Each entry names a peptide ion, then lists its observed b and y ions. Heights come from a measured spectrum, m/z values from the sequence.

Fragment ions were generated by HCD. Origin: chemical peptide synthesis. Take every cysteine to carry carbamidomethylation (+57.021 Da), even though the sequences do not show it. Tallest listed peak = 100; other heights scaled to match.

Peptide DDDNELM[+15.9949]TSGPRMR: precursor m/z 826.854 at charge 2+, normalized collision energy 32
175.1190|29 y1;231.0612|8 b2;306.1594|3 y2;346.0881|10 b3;460.1310|8 b4;476.2286|8 y8(2+);532.7706|24 y9(2+);589.1736|36 b5;
597.2919|3 y10(2+);616.3348|3 y5;654.3134|100 y11(2+);702.2577|14 b6;711.8268|87 y12(2+);769.3403|70 y13(2+)

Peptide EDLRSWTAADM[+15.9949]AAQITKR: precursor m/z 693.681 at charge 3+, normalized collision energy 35
175.1190|49 y1;245.0768|5 b2;303.2139|12 y2;323.2057|5 y5(2+);358.1609|2 b3;358.7243|14 y6(2+);394.2429|10 y7(2+);404.2616|42 y3;
444.7141|6 b7(2+);467.7606|11 y8(2+);480.2327|8 b8(2+);514.2620|11 b4;515.7513|3 b9(2+);517.3456|55 y4;525.2740|7 y9(2+);560.7926|4 y10(2+);
573.2647|20 b10(2+);601.2940|4 b5;645.4042|93 y5;646.7824|4 b11(2+);682.3010|2 b12(2+);716.4413|100 y6;787.4785|65 y7;861.4412|2 y15(2+);
888.4210|30 b7;934.5139|9 y8;959.4581|38 b8;1030.4952|22 b9;1049.5408|10 y9;1120.5779|5 y10;1145.5222|49 b10;1292.5576|4 b11

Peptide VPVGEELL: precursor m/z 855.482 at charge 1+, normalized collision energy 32
132.1019|7 y1;197.1284|97 b2;245.1860|18 y2;296.1969|25 b3;353.2183|26 b4;482.2609|52 b5;611.3035|100 b6;724.3876|56 b7;
756.4138|76 y7

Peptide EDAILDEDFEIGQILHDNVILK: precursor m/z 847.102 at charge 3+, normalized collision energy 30
147.1128|23 y1;245.0768|57 b2;260.1969|25 y2;316.1139|100 b3;373.2809|8 y3;429.1980|28 b4;681.9088|17 y12(2+);701.4192|8 y6;
746.4301|8 y13(2+);819.9643|8 y14(2+);838.4781|28 y7;877.4778|23 y15(2+);941.9991|23 y16(2+);951.5622|28 y8;999.5126|64 y17(2+);1056.0546|72 y18(2+);
1064.6462|19 y9;1112.5967|9 y19(2+);1249.7263|53 y11;1362.8103|9 y12

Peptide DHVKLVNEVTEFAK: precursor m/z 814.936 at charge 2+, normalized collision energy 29
253.0931|100 b2;352.1616|67 b3;468.2509|7 b8(2+);480.2565|7 b4;517.7851|5 b9(2+);568.3090|5 b10(2+);593.3406|19 b5;595.3086|12 y5;
639.3586|4 y11(2+);688.8928|5 y12(2+);692.4090|19 b6;694.3770|7 y6;757.4223|25 y13(2+);935.4945|11 b8;937.4625|16 y8;1034.5629|11 b9;
1036.5310|18 y9;1149.6150|26 y10;1277.7100|32 y11;1376.7784|12 y12

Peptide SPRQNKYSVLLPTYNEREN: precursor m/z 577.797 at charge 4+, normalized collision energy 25
133.0608|4 y1;331.1486|4 y5(2+);356.1985|4 b6(2+);412.6803|9 y6(2+);418.2045|7 y3;429.5787|3 b11(3+);437.7301|7 b7(2+);461.9296|3 b12(3+);
481.2462|1 b8(2+);495.6122|4 b13(3+);511.7305|52 y8(2+);530.7803|16 b9(2+);547.2471|17 y4;568.2725|1 y9(2+);583.2947|4 b5;587.3224|77 b10(2+);
643.8644|100 b11(2+);661.2900|48 y5;711.3896|4 b6;726.0430|1 b18(3+);742.9146|23 b13(2+);824.3533|20 y6;874.4530|1 b7;925.4010|9 y7;
1022.4537|10 y8

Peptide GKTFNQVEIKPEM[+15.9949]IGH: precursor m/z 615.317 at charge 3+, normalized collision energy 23
156.0768|100 y1;186.1237|77 b2;213.0982|14 y2;287.1714|14 b3;350.1602|14 y6(2+);414.2076|9 y7(2+);434.2398|9 b4;470.7497|14 y8(2+);
548.2827|5 b5;573.3193|5 b10(2+);584.8052|5 y10(2+);699.3130|55 y6;705.8559|14 y12(2+);775.4097|9 b7;779.3901|14 y13(2+);827.4080|14 y7;
829.9140|36 y14(2+);904.4523|18 b8;1017.5364|18 b9;1069.5347|9 y9